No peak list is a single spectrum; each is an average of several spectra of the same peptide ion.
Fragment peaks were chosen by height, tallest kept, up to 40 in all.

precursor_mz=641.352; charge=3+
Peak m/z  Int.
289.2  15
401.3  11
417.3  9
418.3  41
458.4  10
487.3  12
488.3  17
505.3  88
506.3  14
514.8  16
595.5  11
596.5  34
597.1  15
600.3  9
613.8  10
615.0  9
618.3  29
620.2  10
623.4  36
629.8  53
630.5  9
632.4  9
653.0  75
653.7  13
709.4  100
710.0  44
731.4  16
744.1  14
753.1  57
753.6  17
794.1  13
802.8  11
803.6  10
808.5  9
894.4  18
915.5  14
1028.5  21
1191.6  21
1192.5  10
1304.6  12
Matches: {"M[Oxidation]GLVTGLNLLYLLSENR": "firm"}
Modifications: oxidation on M1; Elemental formula: C85H144N22O26S; Explained intensity: 73%; Bond coverage: 9 of 16; Source protein: 26S proteasome regulatory subunit rpn12 (rpn12, P50524); Protein positions: 91-107; Species: Schizosaccharomyces pombe; Order taken from the database: M1-L3, T5-L9, N16-R17
Peaks accounted for:
- y2+ +NR, 289.2
- y3+ +E, 418.3
- y4+ +S, 505.3
- y5+ +L, 618.3
- y6+ +L, 731.4
- y7+ +Y, 894.4
- y13++, 753.6
- y14++ +V, 802.8
- b4+, 417.3
- b9+, 915.5
- b9++, 458.4
- b10+ +L, 1028.5
- b10++, 514.8
- b11+ +Y, 1191.6
- b11++, 596.5
- b12+ +L, 1304.6
- b12++, 653.0
- b13++ +L, 709.4
- b14++ +S, 753.1
- y4-H2O+, 487.3
- y5-H2O+, 600.3
- y14-H2O++, 794.1
- b14-H2O++, 744.1
- b15-H2O++, 808.5
- y4+ isotope, 506.3
- b11+ isotope, 1192.5

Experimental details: The sample analysed here came from Schizosaccharomyces pombe. MS/MS fragmentation: CID. Fragment masses are of low resolution, good to about 0.5 m/z.